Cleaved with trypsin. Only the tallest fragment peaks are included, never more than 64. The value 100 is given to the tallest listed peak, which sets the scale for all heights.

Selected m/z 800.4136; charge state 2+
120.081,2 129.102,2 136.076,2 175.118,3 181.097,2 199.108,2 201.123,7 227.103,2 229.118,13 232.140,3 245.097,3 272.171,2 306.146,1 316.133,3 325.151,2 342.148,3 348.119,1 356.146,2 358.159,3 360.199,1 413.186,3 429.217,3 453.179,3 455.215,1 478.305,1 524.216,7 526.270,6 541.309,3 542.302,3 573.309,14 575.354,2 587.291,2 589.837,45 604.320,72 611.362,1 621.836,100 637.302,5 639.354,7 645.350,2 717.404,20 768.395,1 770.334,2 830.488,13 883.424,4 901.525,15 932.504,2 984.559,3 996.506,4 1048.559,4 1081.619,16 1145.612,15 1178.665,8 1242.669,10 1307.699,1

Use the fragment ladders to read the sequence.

The neutral mass calculated from the precursor m/z 800.4136 and charge 2+ is 1598.813 Da.

We read the y series from the C-terminus, starting from water plus a proton (19.018):
y1 175.118: +156.100 = R
y2 232.140: +57.022 = G
y3 360.199: +128.059 = Q
y5 604.320: +244.121 = a gap, perhaps F + P, or L/I + M
y6 717.404: +113.084 = L/I
y7 830.488: +113.084 = L/I
y8 901.525: +71.037 = A
y9 1048.559: +147.034 = M(+15.99)
y10 1145.612: +97.053 = P
y11 1242.669: +97.057 = P
Remaining mass between the last y ion and MH+: 357.15 = a stretch that the mass alone does not identify

b ladder as read from the N-terminus, with a proton (1.007) as the base:
b2 229.118: +228.111 = a gap, perhaps D + L/I, or E + V, or M + P
b3 358.159: +129.041 = E
b4 455.215: +97.056 = P
b? 770.334: +315.119 = a gap, perhaps E + W
b? 883.424: +113.090 = L/I
b? 996.506: +113.082 = L/I

So far the sequence reads [228.111 Da]EPPM[Oxidation]ALL[244.121 Da]QGR, with masses in place of the unread parts. Leu and Ile weigh the same, so both are written L.

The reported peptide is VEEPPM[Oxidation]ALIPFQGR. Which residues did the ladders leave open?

- VE: calculated 228.111, observed 228.111
- PF: calculated 244.121, observed 244.121
Whole peptide: calculated 1598.813 Da, measured 1598.813.

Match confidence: secure, 99%
Ion assignments:
imm(F) 120.081
y1 175.118
internal EP-CO 199.108
a2 201.123
internal EP 227.103
b2 229.118
y2 232.140
internal PM[Oxidation] 245.097
internal PM[Oxidation]A 316.133
internal PPM[Oxidation] 342.148
internal EEP 356.146
b3 358.159
y3 360.199
internal PPM[Oxidation]A 413.186
internal PM[Oxidation]AL 429.217
b4 455.215
internal PPM[Oxidation]AL 526.270
y10-CH4SO^2 541.309
internal PM[Oxidation]ALI 542.302
y10^2 573.309
y5-NH3 587.291
y11-CH4SO^2 589.837
y5 604.320
y11^2 621.836
internal PPM[Oxidation]ALI 639.354
y6 717.404
b7 770.334
y7 830.488
b8 883.424
y8 901.525
b9-CH4SO 932.504
y9-CH4SO 984.559
b9 996.506
y9 1048.559
y10-CH4SO 1081.619
y10 1145.612
y11-CH4SO 1178.665
y11 1242.669